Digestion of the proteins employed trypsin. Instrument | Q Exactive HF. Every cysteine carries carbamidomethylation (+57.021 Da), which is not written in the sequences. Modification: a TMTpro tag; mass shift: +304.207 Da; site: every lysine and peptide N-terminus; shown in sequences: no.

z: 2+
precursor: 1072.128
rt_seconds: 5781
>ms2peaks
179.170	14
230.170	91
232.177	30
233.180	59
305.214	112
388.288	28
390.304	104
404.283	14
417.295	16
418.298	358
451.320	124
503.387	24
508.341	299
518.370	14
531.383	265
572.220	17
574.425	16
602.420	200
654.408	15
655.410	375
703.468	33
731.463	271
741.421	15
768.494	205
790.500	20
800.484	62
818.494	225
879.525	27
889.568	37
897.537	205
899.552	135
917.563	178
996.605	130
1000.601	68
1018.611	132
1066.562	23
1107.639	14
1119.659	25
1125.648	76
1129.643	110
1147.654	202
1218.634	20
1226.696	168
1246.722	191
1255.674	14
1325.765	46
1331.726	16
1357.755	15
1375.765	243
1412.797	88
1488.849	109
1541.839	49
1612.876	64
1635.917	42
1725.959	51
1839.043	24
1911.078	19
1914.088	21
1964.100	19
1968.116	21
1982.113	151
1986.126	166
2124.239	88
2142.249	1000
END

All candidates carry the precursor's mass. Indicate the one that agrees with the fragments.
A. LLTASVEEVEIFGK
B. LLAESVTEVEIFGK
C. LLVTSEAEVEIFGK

Candidate B.

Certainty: 99%
Fragment ions: 655.410 [y3] | 418.298 [b1] | 508.341 [y2] | 731.463 [b4] | 531.383 [b2] | 1375.765 [b10] | 818.494 [b5] | 768.494 [y4] | 897.537 [y5] | 1147.654 [b8] | 602.420 [b3] | 1246.722 [b9] | 917.563 [b6] | 1226.696 [y8] | 899.552 [b6-H2O] | 1018.611 [b7] | 996.605 [y6] | 451.320 [y1] | 305.214 [whole tag] | 1129.643 [b8-H2O] | 1488.849 [b11] | 390.304 [a1] | 1412.797 [y10] | 1125.648 [y7] | 1000.601 [b7-H2O] | 1612.876 [y12] | 800.484 [b5-H2O] | 1725.959 [y13] | 1541.839 [y11] | 1325.765 [y9] | 1635.917 [b12] | 889.568 [a6] | 703.468 [a4] | 879.525 [y5-H2O] | 1119.659 [a8] | 503.387 [a2] | 790.500 [a5] | 574.425 [a3] | 1357.755 [b10-H2O] | 1107.639 [y7-H2O]